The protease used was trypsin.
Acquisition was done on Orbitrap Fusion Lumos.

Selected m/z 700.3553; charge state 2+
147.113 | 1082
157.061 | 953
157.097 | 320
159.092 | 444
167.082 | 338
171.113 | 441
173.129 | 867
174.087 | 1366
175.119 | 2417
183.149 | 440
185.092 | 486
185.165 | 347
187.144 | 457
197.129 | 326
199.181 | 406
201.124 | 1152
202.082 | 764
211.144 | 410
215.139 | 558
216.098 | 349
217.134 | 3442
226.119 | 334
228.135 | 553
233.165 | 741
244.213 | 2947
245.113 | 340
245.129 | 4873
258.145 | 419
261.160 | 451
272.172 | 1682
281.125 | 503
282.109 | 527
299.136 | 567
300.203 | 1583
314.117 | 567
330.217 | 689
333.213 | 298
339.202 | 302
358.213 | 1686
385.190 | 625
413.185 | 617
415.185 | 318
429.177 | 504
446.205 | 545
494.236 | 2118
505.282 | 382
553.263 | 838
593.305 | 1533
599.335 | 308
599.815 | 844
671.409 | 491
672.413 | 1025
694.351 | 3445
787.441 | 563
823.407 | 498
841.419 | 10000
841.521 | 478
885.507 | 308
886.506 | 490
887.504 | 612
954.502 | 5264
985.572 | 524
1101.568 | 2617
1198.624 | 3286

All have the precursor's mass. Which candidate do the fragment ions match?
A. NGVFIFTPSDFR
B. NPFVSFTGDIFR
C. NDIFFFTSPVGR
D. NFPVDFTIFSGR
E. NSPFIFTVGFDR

Answer: E (NSPFIFTVGFDR).

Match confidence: 99%
Assigned peaks: y1 = 175.119; y4 = 494.236; y5 = 593.305; y6 = 694.351; y7 = 841.419; y8 = 954.502; y9 = 1101.568; y10 = 1198.624; y10 2+ = 599.815; b2 = 202.082; b3 = 299.136; b4 = 446.205; y7-H2O = 823.407; b3-H2O = 281.125; b3-NH3 = 282.109; b4-NH3 = 429.177; a2 = 174.087; int(VG) = 157.097; int(SP-H2O) = 167.082; int(TV-CO) = 173.129; int(SP) = 185.092; int(TV) = 201.124; int(PF-CO) = 217.134; int(FI-CO) = 233.165; int(PF) = 245.129; int(TVG) = 258.145; int(FI) = 261.160; int(PFI) = 358.213; int(PFIF) = 505.282